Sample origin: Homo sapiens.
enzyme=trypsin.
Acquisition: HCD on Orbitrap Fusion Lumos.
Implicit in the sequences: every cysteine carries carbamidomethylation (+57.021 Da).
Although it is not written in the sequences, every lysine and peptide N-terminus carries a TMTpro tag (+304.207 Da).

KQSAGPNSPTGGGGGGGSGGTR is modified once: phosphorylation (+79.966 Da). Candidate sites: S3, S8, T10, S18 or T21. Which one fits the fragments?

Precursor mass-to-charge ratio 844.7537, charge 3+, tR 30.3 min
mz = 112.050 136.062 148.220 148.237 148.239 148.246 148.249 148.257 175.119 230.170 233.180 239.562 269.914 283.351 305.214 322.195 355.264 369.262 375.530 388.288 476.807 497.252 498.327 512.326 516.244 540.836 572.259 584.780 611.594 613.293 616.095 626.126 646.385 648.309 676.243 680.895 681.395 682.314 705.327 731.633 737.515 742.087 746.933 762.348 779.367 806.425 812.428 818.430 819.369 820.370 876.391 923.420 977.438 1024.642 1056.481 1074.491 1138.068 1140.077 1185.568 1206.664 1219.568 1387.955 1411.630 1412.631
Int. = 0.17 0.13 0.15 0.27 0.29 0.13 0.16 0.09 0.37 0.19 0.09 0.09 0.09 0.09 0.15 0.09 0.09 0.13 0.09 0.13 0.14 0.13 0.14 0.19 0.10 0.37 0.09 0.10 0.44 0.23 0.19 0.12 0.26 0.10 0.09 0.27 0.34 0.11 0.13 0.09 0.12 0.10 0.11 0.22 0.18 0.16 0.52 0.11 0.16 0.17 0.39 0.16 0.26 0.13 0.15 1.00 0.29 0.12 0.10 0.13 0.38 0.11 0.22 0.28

Assigned site S8: KQSAGPNS[Phospho]PTGGGGGGGSGGTR. Ion(s) y13 at 977.438 and y14 at 1074.491: match for S8, no match for T10. b4^2+ at 512.326, b5^2+ at 540.836 and b7^2+ at 646.385 can be explained by S8 but not by S3. Compatible with y12 at 876.391, y13 at 977.438 and y14 at 1074.491: S8. Not compatible: S18.

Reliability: 0.99
Fragment ions:
mz,ion
175.119,y1
648.309,y8
705.327,y9
762.348,y10
819.369,y11
876.391,y12
977.438,y13
1074.491,y14
737.515,b1
369.262,b1^2+
476.807,b3^2+
512.326,b4^2+
540.836,b5^2+
646.385,b7^2+
1056.481,y14-H2O
572.259,y15-H3PO4^2+
1411.630,y18-H3PO4
680.895,b8-H3PO4^2+
305.214,cleaved tag
681.395,b8-H3PO4^2+ iso1
1412.631,y18-H3PO4 iso1